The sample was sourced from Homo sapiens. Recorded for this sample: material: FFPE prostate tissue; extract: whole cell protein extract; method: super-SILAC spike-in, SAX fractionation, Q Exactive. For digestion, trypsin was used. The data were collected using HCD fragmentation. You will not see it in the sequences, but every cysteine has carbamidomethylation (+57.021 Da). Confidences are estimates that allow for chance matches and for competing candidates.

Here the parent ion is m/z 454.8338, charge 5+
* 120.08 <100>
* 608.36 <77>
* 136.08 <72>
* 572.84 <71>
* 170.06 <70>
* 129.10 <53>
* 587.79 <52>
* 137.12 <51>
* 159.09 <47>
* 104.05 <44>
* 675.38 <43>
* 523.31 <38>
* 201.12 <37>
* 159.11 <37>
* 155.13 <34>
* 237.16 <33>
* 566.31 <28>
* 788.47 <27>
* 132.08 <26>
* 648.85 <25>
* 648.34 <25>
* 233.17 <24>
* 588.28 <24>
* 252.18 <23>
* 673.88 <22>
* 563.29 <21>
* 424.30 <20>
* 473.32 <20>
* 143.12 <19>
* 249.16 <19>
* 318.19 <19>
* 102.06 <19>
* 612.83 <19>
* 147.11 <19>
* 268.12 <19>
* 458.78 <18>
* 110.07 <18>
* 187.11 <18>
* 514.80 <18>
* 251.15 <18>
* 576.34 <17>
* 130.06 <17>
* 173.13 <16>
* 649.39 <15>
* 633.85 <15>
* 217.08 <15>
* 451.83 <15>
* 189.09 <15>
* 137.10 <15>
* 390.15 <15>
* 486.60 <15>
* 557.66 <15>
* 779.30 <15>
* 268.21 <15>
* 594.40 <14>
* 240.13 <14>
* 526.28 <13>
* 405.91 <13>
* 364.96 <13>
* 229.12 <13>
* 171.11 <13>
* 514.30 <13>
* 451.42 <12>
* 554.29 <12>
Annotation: {"147.11": "y1 +K", "473.32": "y4 +GIR", "237.16": "y4++", "675.38": "y6 +SD", "788.47": "y7 +L", "458.78": "y8++ +K", "523.31": "y9++ +E", "572.84": "y10++ +V", "608.36": "y11++ +A", "405.91": "y11+++", "673.88": "y12++ +M", "129.10": "y1-H2O", "514.30": "y9-H2O++", "268.12": "b4-NH3++", "779.30": "b6-NH3", "390.15": "b6-NH3++", "451.42": "precursor-NH3^5", "102.06": "immonium E", "104.05": "immonium M", "110.07": "immonium H", "159.09": "immonium W"}
Peptide call: WLHN[Deamidated]EDQMAVEKLSDGIRK
Est. probability: 0.70
Close rivals: WLHNEDQMAVEKLSDGIRK selected as M+1 (0.15); WLHNEDQ[Deamidated]MAVEKLSDGIRK (0.10)
Source protein: Transaldolase (TALDO1, P37837); Protein positions: 296-314